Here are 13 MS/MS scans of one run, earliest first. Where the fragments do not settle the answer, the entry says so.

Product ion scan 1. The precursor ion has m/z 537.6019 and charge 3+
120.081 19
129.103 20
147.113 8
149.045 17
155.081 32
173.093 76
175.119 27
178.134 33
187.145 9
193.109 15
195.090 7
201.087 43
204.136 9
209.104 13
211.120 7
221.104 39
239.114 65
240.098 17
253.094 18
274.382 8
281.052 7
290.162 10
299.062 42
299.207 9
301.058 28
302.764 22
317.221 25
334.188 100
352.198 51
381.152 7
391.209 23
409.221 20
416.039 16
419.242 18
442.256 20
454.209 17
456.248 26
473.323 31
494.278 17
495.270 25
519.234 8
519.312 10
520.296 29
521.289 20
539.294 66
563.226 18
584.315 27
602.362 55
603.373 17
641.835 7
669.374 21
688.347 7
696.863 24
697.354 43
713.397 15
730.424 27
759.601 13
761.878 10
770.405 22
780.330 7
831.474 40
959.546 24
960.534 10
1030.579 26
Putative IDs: {"AEQDHAQTQEK[+57.0215]LR": "likely, 75%"}
Peak identities:
120.081 19 unknown
129.103 20 unknown
147.113 8 unknown
149.045 17 unknown
155.081 32 unknown
173.093 76 a2
175.119 27 y1
178.134 33 unknown
187.145 9 unknown
193.109 15 unknown
195.090 7 unknown
201.087 43 b2
204.136 9 unknown
209.104 13 unknown
211.120 7 unknown
221.104 39 unknown
239.114 65 unknown
240.098 17 unknown
253.094 18 unknown
274.382 8 unknown
281.052 7 unknown
290.162 10 unknown
299.062 42 unknown
299.207 9 unknown
301.058 28 unknown
302.764 22 unknown
317.221 25 unknown
334.188 100 unknown
352.198 51 unknown
381.152 7 internal-QDH
391.209 23 unknown
409.221 20 unknown
416.039 16 unknown
419.242 18 unknown
442.256 20 unknown
454.209 17 unknown
456.248 26 unknown
473.323 31 y3
494.278 17 unknown
495.270 25 unknown
519.234 8 unknown
519.312 10 unknown
520.296 29 unknown
521.289 20 unknown
539.294 66 unknown
563.226 18 b5-H2O
584.315 27 y9^2
602.362 55 y4
603.373 17 unknown
641.835 7 y10^2
669.374 21 unknown
688.347 7 unknown
696.863 24 y11-H2O^2
697.354 43 y11-NH3^2
713.397 15 y5-NH3
730.424 27 y5
759.601 13 unknown
761.878 10 y12-NH3^2
770.405 22 unknown
780.330 7 b7
831.474 40 y6
959.546 24 y7
960.534 10 unknown
1030.579 26 y8

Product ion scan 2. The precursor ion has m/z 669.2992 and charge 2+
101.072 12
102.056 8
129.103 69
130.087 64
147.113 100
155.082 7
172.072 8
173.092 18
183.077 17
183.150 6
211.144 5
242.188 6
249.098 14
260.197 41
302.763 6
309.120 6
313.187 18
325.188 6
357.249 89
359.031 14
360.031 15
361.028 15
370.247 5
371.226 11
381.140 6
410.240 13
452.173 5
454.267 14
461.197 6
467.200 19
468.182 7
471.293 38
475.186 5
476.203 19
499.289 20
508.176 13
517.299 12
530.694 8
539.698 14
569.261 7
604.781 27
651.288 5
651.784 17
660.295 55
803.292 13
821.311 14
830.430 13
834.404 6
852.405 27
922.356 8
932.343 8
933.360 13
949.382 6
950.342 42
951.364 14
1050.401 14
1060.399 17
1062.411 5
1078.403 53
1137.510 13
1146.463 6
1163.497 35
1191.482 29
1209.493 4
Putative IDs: {"EAGNNPSEEQLK and a sodium ion in place of a proton (+21.982 Da), position not fixed by the fragments": "probable, 90%"}
Peak identities:
101.072 12 imm(Q)
102.056 8 a1
129.103 69 y1-H2O
130.087 64 y1-NH3
147.113 100 y1
155.082 7 unknown
172.072 8 internal-GN
173.092 18 a2
183.077 17 b2-H2O
183.150 6 unknown
211.144 5 unknown
242.188 6 y2-H2O
249.098 14 unknown
260.197 41 y2
302.763 6 unknown
309.120 6 unknown
313.187 18 unknown
325.188 6 unknown
357.249 89 unknown
359.031 14 unknown
360.031 15 unknown
361.028 15 unknown
370.247 5 y3-H2O
371.226 11 y3-NH3
381.140 6 unknown
410.240 13 unknown
452.173 5 unknown
454.267 14 unknown
461.197 6 unknown
467.200 19 unknown
468.182 7 b5-H2O
471.293 38 unknown
475.186 5 unknown
476.203 19 unknown
499.289 20 y4-H2O
508.176 13 unknown
517.299 12 y4
530.694 8 unknown
539.698 14 unknown
569.261 7 y10^2
604.781 27 y11^2
651.288 5 y5-NH3
651.784 17 unknown
660.295 55 precursor-H2O^2
803.292 13 b8-H2O
821.311 14 b8
830.430 13 unknown
834.404 6 y7-H2O
852.405 27 y7
922.356 8 a9
932.343 8 b9-H2O
933.360 13 unknown
949.382 6 unknown
950.342 42 b9
951.364 14 unknown
1050.401 14 unknown
1060.399 17 b10-H2O
1062.411 5 unknown
1078.403 53 b10
1137.510 13 y10
1146.463 6 unknown
1163.497 35 a11
1191.482 29 b11
1209.493 4 unknown

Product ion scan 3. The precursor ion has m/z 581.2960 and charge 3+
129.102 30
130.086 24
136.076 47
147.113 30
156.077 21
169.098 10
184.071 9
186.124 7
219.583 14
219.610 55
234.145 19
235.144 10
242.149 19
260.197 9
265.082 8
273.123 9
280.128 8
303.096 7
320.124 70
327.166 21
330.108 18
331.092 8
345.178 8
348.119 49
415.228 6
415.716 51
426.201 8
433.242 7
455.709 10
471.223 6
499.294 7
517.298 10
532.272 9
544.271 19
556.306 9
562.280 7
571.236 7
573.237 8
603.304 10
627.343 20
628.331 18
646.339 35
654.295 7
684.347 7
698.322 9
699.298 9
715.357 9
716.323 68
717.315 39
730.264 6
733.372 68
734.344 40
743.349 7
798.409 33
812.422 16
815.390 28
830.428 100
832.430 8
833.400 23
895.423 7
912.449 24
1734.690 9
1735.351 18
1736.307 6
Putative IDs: {"LQK[+57.0215]EAGNNPSEEQLK": "likely, 65%", "LQKE[+57.0215]AGNNPSEEQLK": "unlikely, 10%"}
Same sequence; the site is what is uncertain.
Peak identities for the leading candidate:
129.102 30 y1-H2O
130.086 24 y1-NH3
136.076 47 unknown
147.113 30 y1
156.077 21 unknown
169.098 10 unknown
184.071 9 unknown
186.124 7 unknown
219.583 14 unknown
219.610 55 unknown
234.145 19 unknown
235.144 10 unknown
242.149 19 b2
260.197 9 y2
265.082 8 unknown
273.123 9 unknown
280.128 8 unknown
303.096 7 unknown
320.124 70 unknown
327.166 21 unknown
330.108 18 unknown
331.092 8 unknown
345.178 8 unknown
348.119 49 unknown
415.228 6 unknown
415.716 51 y7^2
426.201 8 unknown
433.242 7 unknown
455.709 10 unknown
471.223 6 unknown
499.294 7 unknown
517.298 10 y4
532.272 9 unknown
544.271 19 unknown
556.306 9 b4
562.280 7 unknown
571.236 7 internal-PSEEQ
573.237 8 unknown
603.304 10 unknown
627.343 20 b5
628.331 18 y5-H2O
646.339 35 y5
654.295 7 unknown
684.347 7 unknown
698.322 9 unknown
699.298 9 unknown
715.357 9 y6-H2O
716.323 68 unknown
717.315 39 unknown
730.264 6 unknown
733.372 68 y6
734.344 40 unknown
743.349 7 unknown
798.409 33 b7
812.422 16 unknown
815.390 28 unknown
830.428 100 y7
832.430 8 unknown
833.400 23 unknown
895.423 7 b8-NH3
912.449 24 b8
1734.690 9 unknown
1735.351 18 unknown
1736.307 6 unknown

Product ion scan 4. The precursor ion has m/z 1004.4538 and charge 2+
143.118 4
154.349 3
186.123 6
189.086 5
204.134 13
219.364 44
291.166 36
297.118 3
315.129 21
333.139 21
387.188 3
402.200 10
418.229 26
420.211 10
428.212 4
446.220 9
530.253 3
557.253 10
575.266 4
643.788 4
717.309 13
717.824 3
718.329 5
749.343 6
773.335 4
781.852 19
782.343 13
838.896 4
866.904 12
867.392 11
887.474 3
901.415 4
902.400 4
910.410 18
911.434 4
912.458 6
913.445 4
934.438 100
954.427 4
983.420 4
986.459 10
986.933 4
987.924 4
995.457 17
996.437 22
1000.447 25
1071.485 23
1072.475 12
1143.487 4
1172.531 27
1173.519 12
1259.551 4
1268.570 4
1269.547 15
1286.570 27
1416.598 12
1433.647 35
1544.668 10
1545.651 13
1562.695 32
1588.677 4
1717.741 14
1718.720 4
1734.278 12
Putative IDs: {"TSSGIEFNTAGH[+57.0215]SNQESGK": "likely, 75%"}
Peak identities:
143.118 4 unknown
154.349 3 unknown
186.123 6 y2-H2O
189.086 5 b2
204.134 13 y2
219.364 44 unknown
291.166 36 y3
297.118 3 unknown
315.129 21 b4-H2O
333.139 21 b4
387.188 3 internal-SGIE
402.200 10 y4-H2O
418.229 26 a5
420.211 10 y4
428.212 4 b5-H2O
446.220 9 b5
530.253 3 y5-H2O
557.253 10 b6-H2O
575.266 4 b6
643.788 4 y12^2
717.309 13 unknown
717.824 3 unknown
718.329 5 unknown
749.343 6 y7
773.335 4 y14-NH3^2
781.852 19 y14^2
782.343 13 unknown
838.896 4 unknown
866.904 12 y16^2
867.392 11 unknown
887.474 3 unknown
901.415 4 y17-H2O^2
902.400 4 unknown
910.410 18 y17^2
911.434 4 unknown
912.458 6 unknown
913.445 4 unknown
934.438 100 unknown
954.427 4 unknown
983.420 4 y9-NH3
986.459 10 unknown
986.933 4 unknown
987.924 4 unknown
995.457 17 precursor-H2O^2
996.437 22 unknown
1000.447 25 y9
1071.485 23 y10
1072.475 12 unknown
1143.487 4 unknown
1172.531 27 y11
1173.519 12 unknown
1259.551 4 b12
1268.570 4 y12-H2O
1269.547 15 y12-NH3
1286.570 27 y12
1416.598 12 y13-NH3
1433.647 35 y13
1544.668 10 y14-H2O
1545.651 13 y14-NH3
1562.695 32 y14
1588.677 4 b15
1717.741 14 b16
1718.720 4 unknown
1734.278 12 unknown

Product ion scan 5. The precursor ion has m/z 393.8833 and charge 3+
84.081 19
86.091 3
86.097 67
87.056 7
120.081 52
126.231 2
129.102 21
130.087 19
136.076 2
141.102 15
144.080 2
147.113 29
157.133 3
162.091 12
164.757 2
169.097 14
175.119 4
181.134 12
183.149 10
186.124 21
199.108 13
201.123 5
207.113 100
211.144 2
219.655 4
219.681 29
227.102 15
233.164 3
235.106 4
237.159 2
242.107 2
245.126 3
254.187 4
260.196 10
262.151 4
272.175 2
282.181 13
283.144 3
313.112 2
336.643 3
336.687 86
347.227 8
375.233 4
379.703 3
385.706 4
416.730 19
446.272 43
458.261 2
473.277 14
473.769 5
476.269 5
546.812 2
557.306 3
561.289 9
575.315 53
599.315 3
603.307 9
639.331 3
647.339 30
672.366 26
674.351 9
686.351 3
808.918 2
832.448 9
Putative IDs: {"SFLK[+57.0215]GNESLK": "likely, 75%"}
Peak identities:
84.081 19 imm(K-NH3)
86.091 3 unknown
86.097 67 imm(L/I)
87.056 7 imm(N)
120.081 52 imm(F)
126.231 2 unknown
129.102 21 y1-H2O
130.087 19 y1-NH3
136.076 2 unknown
141.102 15 unknown
144.080 2 unknown
147.113 29 y1
157.133 3 unknown
162.091 12 unknown
164.757 2 unknown
169.097 14 unknown
175.119 4 unknown
181.134 12 unknown
183.149 10 unknown
186.124 21 unknown
199.108 13 unknown
201.123 5 internal-SL
207.113 100 a2
211.144 2 unknown
219.655 4 unknown
219.681 29 unknown
227.102 15 unknown
233.164 3 unknown
235.106 4 b2
237.159 2 unknown
242.107 2 unknown
245.126 3 unknown
254.187 4 unknown
260.196 10 y2
262.151 4 unknown
272.175 2 unknown
282.181 13 unknown
283.144 3 unknown
313.112 2 unknown
336.643 3 unknown
336.687 86 unknown
347.227 8 y3
375.233 4 unknown
379.703 3 unknown
385.706 4 unknown
416.730 19 y7^2
446.272 43 unknown
458.261 2 y4-H2O
473.277 14 y8^2
473.769 5 unknown
476.269 5 y4
546.812 2 y9^2
557.306 3 unknown
561.289 9 unknown
575.315 53 unknown
599.315 3 unknown
603.307 9 unknown
639.331 3 unknown
647.339 30 y6
672.366 26 unknown
674.351 9 unknown
686.351 3 b6-H2O
808.918 2 unknown
832.448 9 y7

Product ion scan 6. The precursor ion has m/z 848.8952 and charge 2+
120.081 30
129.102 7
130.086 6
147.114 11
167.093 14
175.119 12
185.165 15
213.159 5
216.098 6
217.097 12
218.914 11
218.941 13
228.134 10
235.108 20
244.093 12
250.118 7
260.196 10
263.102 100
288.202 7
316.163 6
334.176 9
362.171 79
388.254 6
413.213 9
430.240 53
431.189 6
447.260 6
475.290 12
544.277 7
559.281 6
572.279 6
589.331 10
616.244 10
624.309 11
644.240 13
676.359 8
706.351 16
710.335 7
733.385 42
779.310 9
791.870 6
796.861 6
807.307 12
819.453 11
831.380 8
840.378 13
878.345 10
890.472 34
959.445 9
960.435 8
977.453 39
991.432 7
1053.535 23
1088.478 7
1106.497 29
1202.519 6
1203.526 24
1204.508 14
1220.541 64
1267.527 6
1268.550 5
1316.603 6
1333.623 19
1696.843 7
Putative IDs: {"NYGDH[+57.0215]YAIFEPGTR": "likely, 75%"}
Peak identities:
120.081 30 imm(F)
129.102 7 unknown
130.086 6 unknown
147.114 11 unknown
167.093 14 unknown
175.119 12 y1
185.165 15 unknown
213.159 5 unknown
216.098 6 unknown
217.097 12 unknown
218.914 11 unknown
218.941 13 unknown
228.134 10 unknown
235.108 20 unknown
244.093 12 unknown
250.118 7 a2
260.196 10 unknown
263.102 100 unknown
288.202 7 unknown
316.163 6 y3-NH3
334.176 9 unknown
362.171 79 unknown
388.254 6 unknown
413.213 9 y4-NH3
430.240 53 y4
431.189 6 internal-FEPG
447.260 6 unknown
475.290 12 unknown
544.277 7 unknown
559.281 6 y5
572.279 6 unknown
589.331 10 unknown
616.244 10 a5
624.309 11 y10^2
644.240 13 b5
676.359 8 unknown
706.351 16 y6
710.335 7 y12^2
733.385 42 unknown
779.310 9 a6
791.870 6 y13^2
796.861 6 unknown
807.307 12 b6
819.453 11 unknown
831.380 8 unknown
840.378 13 precursor-NH3^2
878.345 10 b7
890.472 34 y8
959.445 9 unknown
960.435 8 unknown
977.453 39 unknown
991.432 7 b8
1053.535 23 y9
1088.478 7 unknown
1106.497 29 unknown
1202.519 6 unknown
1203.526 24 unknown
1204.508 14 unknown
1220.541 64 unknown
1267.527 6 b10
1268.550 5 unknown
1316.603 6 unknown
1333.623 19 unknown
1696.843 7 unknown

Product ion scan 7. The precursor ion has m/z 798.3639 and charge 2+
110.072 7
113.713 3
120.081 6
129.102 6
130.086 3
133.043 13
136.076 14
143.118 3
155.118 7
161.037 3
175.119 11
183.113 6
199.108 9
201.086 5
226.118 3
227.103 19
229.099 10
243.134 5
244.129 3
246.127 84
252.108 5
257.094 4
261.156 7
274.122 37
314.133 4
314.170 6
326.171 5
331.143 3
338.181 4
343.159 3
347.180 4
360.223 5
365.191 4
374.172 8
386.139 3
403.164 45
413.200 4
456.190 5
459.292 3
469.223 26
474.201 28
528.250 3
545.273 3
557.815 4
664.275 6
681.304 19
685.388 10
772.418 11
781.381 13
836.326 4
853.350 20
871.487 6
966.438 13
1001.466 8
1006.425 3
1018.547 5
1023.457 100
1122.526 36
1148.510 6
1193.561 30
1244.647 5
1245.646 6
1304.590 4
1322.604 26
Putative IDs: {"C[+57.0215]LEAVGLD[+57.0215]PDMYR": "likely, 75%"}
Peak identities:
110.072 7 unknown
113.713 3 unknown
120.081 6 unknown
129.102 6 unknown
130.086 3 unknown
133.043 13 a1
136.076 14 imm(Y)
143.118 3 unknown
155.118 7 unknown
161.037 3 unknown
175.119 11 y1
183.113 6 unknown
199.108 9 unknown
201.086 5 internal-EA
226.118 3 unknown
227.103 19 unknown
229.099 10 unknown
243.134 5 internal-LE
244.129 3 unknown
246.127 84 a2
252.108 5 unknown
257.094 4 unknown
261.156 7 unknown
274.122 37 b2
314.133 4 unknown
314.170 6 internal-LEA
326.171 5 unknown
331.143 3 unknown
338.181 4 y2
343.159 3 internal-GLD[+57.0215]
347.180 4 unknown
360.223 5 unknown
365.191 4 unknown
374.172 8 unknown
386.139 3 unknown
403.164 45 b3
413.200 4 unknown
456.190 5 b4-H2O
459.292 3 unknown
469.223 26 y3
474.201 28 b4
528.250 3 unknown
545.273 3 unknown
557.815 4 unknown
664.275 6 y5-NH3
681.304 19 y5
685.388 10 unknown
772.418 11 unknown
781.381 13 unknown
836.326 4 y6-NH3
853.350 20 y6
871.487 6 unknown
966.438 13 y7
1001.466 8 unknown
1006.425 3 y8-NH3
1018.547 5 unknown
1023.457 100 y8
1122.526 36 y9
1148.510 6 unknown
1193.561 30 y10
1244.647 5 unknown
1245.646 6 unknown
1304.590 4 y11-H2O
1322.604 26 y11

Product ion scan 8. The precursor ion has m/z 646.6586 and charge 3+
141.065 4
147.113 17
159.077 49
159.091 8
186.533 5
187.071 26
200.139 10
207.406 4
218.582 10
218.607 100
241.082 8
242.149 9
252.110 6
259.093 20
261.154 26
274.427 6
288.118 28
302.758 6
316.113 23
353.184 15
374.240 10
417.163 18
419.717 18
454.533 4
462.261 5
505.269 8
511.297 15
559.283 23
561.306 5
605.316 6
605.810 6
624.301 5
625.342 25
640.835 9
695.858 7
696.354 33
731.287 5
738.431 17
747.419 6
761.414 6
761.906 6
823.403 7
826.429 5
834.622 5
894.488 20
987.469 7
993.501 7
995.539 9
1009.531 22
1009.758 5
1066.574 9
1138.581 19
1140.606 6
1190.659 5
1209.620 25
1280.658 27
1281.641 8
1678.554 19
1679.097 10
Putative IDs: {"TGEELQAAEDK[+27.9949]INHLNK": "probable, 90%"}
Bond coverage: 13 of 16
Peak identities:
141.065 4 b2-H2O
147.113 17 y1
159.077 49 b2
159.091 8 unknown
186.533 5 unknown
187.071 26 internal-GE
200.139 10 unknown
207.406 4 unknown
218.582 10 unknown
218.607 100 unknown
241.082 8 internal-EE-H2O
242.149 9 internal-LQ
252.110 6 internal-NH
259.093 20 internal-EE
261.154 26 y2
274.427 6 unknown
288.118 28 b3
302.758 6 unknown
316.113 23 internal-GEE
353.184 15 unknown
374.240 10 y3
417.163 18 b4
419.717 18 unknown
454.533 4 unknown
462.261 5 unknown
505.269 8 y8^2
511.297 15 y4
559.283 23 unknown
561.306 5 unknown
605.316 6 y10^2
605.810 6 unknown
624.301 5 unknown
625.342 25 y5
640.835 9 y11^2
695.858 7 y12-H2O^2
696.354 33 y12-NH3^2
731.287 5 unknown
738.431 17 y6
747.419 6 unknown
761.414 6 y13^2
761.906 6 unknown
823.403 7 unknown
826.429 5 unknown
834.622 5 unknown
894.488 20 unknown
987.469 7 unknown
993.501 7 unknown
995.539 9 unknown
1009.531 22 y8
1009.758 5 unknown
1066.574 9 unknown
1138.581 19 y9
1140.606 6 unknown
1190.659 5 unknown
1209.620 25 y10
1280.658 27 y11
1281.641 8 unknown
1678.554 19 unknown
1679.097 10 unknown

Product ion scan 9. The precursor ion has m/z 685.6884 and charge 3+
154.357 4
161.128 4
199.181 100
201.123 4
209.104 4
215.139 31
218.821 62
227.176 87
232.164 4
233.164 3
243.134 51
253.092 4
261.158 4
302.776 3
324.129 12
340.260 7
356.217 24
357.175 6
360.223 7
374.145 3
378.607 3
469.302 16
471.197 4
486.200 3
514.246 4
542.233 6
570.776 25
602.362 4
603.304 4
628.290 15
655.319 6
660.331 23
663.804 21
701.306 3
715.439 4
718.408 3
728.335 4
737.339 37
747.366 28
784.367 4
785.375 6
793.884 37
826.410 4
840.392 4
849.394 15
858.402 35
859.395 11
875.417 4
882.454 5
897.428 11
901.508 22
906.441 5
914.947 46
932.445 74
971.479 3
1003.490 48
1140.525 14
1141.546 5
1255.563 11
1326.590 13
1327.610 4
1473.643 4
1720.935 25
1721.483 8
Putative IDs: not identified

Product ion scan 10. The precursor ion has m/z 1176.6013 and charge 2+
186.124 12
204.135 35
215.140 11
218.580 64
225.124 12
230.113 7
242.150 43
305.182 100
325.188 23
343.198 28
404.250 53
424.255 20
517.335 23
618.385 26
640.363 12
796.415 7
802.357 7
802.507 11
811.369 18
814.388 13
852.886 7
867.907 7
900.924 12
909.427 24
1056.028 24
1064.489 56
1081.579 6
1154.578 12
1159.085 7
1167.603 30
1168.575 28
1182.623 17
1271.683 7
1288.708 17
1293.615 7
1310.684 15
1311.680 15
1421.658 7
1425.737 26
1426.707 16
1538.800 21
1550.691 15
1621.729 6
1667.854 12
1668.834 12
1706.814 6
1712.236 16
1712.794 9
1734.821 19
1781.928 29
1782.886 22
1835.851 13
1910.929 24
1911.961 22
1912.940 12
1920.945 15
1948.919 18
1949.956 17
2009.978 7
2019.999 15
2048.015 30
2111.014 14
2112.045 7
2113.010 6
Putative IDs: {"IQTVENELDQTQEALTLVTGK, carrying a sodium ion in place of a proton (+21.982 Da) at an undetermined site": "probable, 90%"}
Peak identities:
186.124 12 y2-H2O
204.135 35 y2
215.140 11 internal-LT
218.580 64 unknown
225.124 12 b2-NH3
230.113 7 internal-QT
242.150 43 b2
305.182 100 y3
325.188 23 b3-H2O
343.198 28 b3
404.250 53 y4
424.255 20 b4-H2O
517.335 23 y5
618.385 26 y6
640.363 12 unknown
796.415 7 unknown
802.357 7 unknown
802.507 11 y8
811.369 18 unknown
814.388 13 b7
852.886 7 unknown
867.907 7 unknown
900.924 12 unknown
909.427 24 unknown
1056.028 24 y19^2
1064.489 56 b9
1081.579 6 unknown
1154.578 12 unknown
1159.085 7 unknown
1167.603 30 precursor-H2O^2
1168.575 28 unknown
1182.623 17 unknown
1271.683 7 y12-NH3
1288.708 17 y12
1293.615 7 unknown
1310.684 15 unknown
1311.680 15 unknown
1421.658 7 b12
1425.737 26 y13
1426.707 16 unknown
1538.800 21 y14
1550.691 15 b13
1621.729 6 b14
1667.854 12 y15
1668.834 12 unknown
1706.814 6 a15
1712.236 16 unknown
1712.794 9 unknown
1734.821 19 b15
1781.928 29 unknown
1782.886 22 unknown
1835.851 13 b16
1910.929 24 y17
1911.961 22 unknown
1912.940 12 unknown
1920.945 15 a17
1948.919 18 b17
1949.956 17 unknown
2009.978 7 y18
2019.999 15 unknown
2048.015 30 b18
2111.014 14 unknown
2112.045 7 unknown
2113.010 6 unknown

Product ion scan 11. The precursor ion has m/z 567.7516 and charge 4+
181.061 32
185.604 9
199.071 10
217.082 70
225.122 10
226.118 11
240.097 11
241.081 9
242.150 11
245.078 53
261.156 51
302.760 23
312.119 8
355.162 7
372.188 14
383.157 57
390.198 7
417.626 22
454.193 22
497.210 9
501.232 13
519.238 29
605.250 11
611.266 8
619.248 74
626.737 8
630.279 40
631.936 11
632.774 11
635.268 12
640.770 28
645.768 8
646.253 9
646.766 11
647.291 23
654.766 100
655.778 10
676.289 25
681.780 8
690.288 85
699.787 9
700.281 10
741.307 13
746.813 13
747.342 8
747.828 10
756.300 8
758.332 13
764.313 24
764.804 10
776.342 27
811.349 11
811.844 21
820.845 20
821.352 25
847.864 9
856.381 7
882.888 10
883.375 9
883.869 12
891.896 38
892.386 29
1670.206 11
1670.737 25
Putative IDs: {"DELQAALEEAEAALEQEENK with a calcium ion in place of two protons (+37.947 Da) (unlocalised)": "probable, 90%"}
Peak identities:
181.061 32 unknown
185.604 9 unknown
199.071 10 unknown
217.082 70 a2
225.122 10 unknown
226.118 11 unknown
240.097 11 unknown
241.081 9 unknown
242.150 11 unknown
245.078 53 b2
261.156 51 y2
302.760 23 unknown
312.119 8 unknown
355.162 7 unknown
372.188 14 y3-H2O
383.157 57 unknown
390.198 7 y3
417.626 22 unknown
454.193 22 unknown
497.210 9 unknown
501.232 13 y4-H2O
519.238 29 y4
605.250 11 unknown
611.266 8 b6-NH3
619.248 74 unknown
626.737 8 unknown
630.279 40 y5-NH3
631.936 11 unknown
632.774 11 unknown
635.268 12 y11^2
640.770 28 unknown
645.768 8 unknown
646.253 9 unknown
646.766 11 unknown
647.291 23 y5
654.766 100 unknown
655.778 10 unknown
676.289 25 unknown
681.780 8 unknown
690.288 85 unknown
699.787 9 y12^2
700.281 10 unknown
741.307 13 unknown
746.813 13 unknown
747.342 8 unknown
747.828 10 unknown
756.300 8 unknown
758.332 13 y6-H2O
764.313 24 y13^2
764.804 10 unknown
776.342 27 y6
811.349 11 unknown
811.844 21 y14-H2O^2
820.845 20 y14^2
821.352 25 y14^2 M+1
847.864 9 y15-NH3^2
856.381 7 y15^2
882.888 10 y16-H2O^2
883.375 9 y16-NH3^2
883.869 12 y16-NH3^2 M+1
891.896 38 y16^2
892.386 29 unknown
1670.206 11 unknown
1670.737 25 unknown

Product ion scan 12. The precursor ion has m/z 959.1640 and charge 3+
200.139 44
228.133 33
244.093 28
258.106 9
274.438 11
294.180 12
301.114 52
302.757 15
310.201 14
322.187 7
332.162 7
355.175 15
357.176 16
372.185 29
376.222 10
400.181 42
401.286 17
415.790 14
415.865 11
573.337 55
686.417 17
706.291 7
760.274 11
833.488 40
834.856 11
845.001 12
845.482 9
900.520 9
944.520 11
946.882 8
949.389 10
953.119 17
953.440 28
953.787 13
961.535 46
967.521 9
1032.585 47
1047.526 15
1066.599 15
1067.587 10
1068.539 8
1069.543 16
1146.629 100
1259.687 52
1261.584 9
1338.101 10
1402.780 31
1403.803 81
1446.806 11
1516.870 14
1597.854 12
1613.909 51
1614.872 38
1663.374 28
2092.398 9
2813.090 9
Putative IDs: {"NIEYNADELQAPAWLNAQFIGDILR selected as M+1": "probable, 90%"}
Bond coverage: 12 of 24
Peak identities:
200.139 44 a2
228.133 33 b2
244.093 28 unknown
258.106 9 unknown
274.438 11 unknown
294.180 12 unknown
301.114 52 internal-NAD
302.757 15 unknown
310.201 14 unknown
322.187 7 unknown
332.162 7 unknown
355.175 15 internal-PAW
357.176 16 b3
372.185 29 unknown
376.222 10 unknown
400.181 42 unknown
401.286 17 y3
415.790 14 unknown
415.865 11 unknown
573.337 55 y5
686.417 17 y6
706.291 7 unknown
760.274 11 unknown
833.488 40 y7
834.856 11 unknown
845.001 12 unknown
845.482 9 unknown
900.520 9 unknown
944.520 11 y8-NH3
946.882 8 unknown
949.389 10 b8
953.119 17 unknown
953.440 28 unknown
953.787 13 unknown
961.535 46 y8
967.521 9 unknown
1032.585 47 y9
1047.526 15 unknown
1066.599 15 unknown
1067.587 10 unknown
1068.539 8 unknown
1069.543 16 unknown
1146.629 100 y10
1259.687 52 y11
1261.584 9 b11
1338.101 10 unknown
1402.780 31 unknown
1403.803 81 unknown
1446.806 11 unknown
1516.870 14 unknown
1597.854 12 unknown
1613.909 51 y14
1614.872 38 unknown
1663.374 28 unknown
2092.398 9 unknown
2813.090 9 unknown

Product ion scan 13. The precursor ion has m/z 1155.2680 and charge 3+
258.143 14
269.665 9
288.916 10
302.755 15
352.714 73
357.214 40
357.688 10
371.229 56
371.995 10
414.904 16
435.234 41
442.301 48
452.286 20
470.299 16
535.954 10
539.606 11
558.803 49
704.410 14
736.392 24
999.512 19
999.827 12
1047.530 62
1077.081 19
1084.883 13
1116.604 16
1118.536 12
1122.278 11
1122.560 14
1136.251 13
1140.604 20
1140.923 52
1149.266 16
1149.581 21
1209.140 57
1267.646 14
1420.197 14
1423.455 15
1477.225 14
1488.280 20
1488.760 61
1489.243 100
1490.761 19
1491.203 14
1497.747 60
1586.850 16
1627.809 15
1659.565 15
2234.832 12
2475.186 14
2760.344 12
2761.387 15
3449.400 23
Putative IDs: {"VLTGVPTLEDLGVTLTTMEQQVPWELRPYR with a sodium ion in place of a proton (+21.982 Da); the site is not settled": "possible, 40%"}
Peak identities:
258.143 14 internal-TGV
269.665 9 unknown
288.916 10 unknown
302.755 15 unknown
352.714 73 y5^2
357.214 40 unknown
357.688 10 unknown
371.229 56 b4
371.995 10 unknown
414.904 16 unknown
435.234 41 y3
442.301 48 a5
452.286 20 b5-H2O
470.299 16 b5
535.954 10 unknown
539.606 11 unknown
558.803 49 y8^2
704.410 14 y5
736.392 24 y11^2
999.512 19 unknown
999.827 12 unknown
1047.530 62 b10
1077.081 19 unknown
1084.883 13 unknown
1116.604 16 y8
1118.536 12 unknown
1122.278 11 unknown
1122.560 14 unknown
1136.251 13 unknown
1140.604 20 unknown
1140.923 52 unknown
1149.266 16 precursor-H2O^3
1149.581 21 precursor-NH3^3
1209.140 57 y20^2
1267.646 14 unknown
1420.197 14 unknown
1423.455 15 unknown
1477.225 14 unknown
1488.280 20 unknown
1488.760 61 y25-H2O^2
1489.243 100 y25-NH3^2
1490.761 19 unknown
1491.203 14 unknown
1497.747 60 y25^2
1586.850 16 unknown
1627.809 15 unknown
1659.565 15 unknown
2234.832 12 unknown
2475.186 14 unknown
2760.344 12 b25
2761.387 15 unknown
3449.400 23 unknown

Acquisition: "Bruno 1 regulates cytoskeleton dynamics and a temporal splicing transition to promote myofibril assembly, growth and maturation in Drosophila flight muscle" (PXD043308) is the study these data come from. This one is from Drosophila melanogaster. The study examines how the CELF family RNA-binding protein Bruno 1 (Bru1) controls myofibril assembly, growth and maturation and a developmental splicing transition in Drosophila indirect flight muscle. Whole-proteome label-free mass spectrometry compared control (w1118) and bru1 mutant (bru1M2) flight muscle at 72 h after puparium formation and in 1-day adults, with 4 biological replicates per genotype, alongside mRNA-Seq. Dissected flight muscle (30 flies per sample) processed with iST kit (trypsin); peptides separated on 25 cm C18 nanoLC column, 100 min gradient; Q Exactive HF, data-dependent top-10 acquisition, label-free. Proteolysis was carried out with trypsin. Instrument: Q Exactive HF; fragmentation: HCD.